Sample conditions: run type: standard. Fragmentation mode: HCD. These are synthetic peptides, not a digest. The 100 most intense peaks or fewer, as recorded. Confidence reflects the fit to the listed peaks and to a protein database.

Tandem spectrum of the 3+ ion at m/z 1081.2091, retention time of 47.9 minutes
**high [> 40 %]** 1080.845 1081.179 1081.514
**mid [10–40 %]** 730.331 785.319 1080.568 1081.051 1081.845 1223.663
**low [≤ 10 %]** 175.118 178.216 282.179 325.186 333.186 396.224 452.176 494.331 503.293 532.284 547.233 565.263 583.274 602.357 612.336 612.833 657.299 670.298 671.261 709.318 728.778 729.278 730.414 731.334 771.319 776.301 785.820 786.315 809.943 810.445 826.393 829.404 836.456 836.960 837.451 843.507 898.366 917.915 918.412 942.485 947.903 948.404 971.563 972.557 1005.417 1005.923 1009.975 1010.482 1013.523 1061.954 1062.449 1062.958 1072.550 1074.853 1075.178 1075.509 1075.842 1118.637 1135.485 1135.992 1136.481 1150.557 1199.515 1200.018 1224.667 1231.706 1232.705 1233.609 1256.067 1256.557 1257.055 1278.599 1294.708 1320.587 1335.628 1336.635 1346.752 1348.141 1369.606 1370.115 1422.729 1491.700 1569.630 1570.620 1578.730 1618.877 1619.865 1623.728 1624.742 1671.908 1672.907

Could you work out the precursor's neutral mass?
The expression (m/z − 1.00728) × 3 evaluates to 3240.605 Da.

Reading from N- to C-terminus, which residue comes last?
R = arginine.

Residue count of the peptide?
The peptide has 31 residues.

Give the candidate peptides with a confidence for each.
ALPC[Carbamidomethyl]QSPDPELEAGSAPVQAPLALVPEEAER - confident

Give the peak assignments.
730.331 (y6+) | 1223.663 (y11+) | 836.456 (y16-H2O++) | 836.960 (y16-H2O++ 13C) | 1671.908 (y16-H2O+) | 612.336 (y11++) | 809.943 (y15++) | 1623.728 (b16+) | 829.404 (y7+) | 1618.877 (y15+) | 1224.667 (y11+ 13C) | 1672.907 (y16-H2O+ 13C) | 810.445 (y15++ 13C) | 325.186 (internal PVQ) | 1294.708 (y12+) | 942.485 (y8+) | 731.334 (y6+ 13C) | 396.224 (internal APVQ) | 657.299 (b6+) | 1013.523 (y9+) | 1624.742 (b16+ 13C) | 175.118 (y1+) | 282.179 (b3+) | 494.331 (internal PLALV) | 612.833 (y11++ 13C)

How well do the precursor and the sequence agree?
The deviation from the calculated m/z of 1081.2064 is +2.5 ppm.

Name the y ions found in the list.
y1, y6, y7, y8, y9, y11, y12 and y15.

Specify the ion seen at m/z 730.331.
m/z 730.331, ion y6+, the last 6 residues (PEEAER), charge 1+.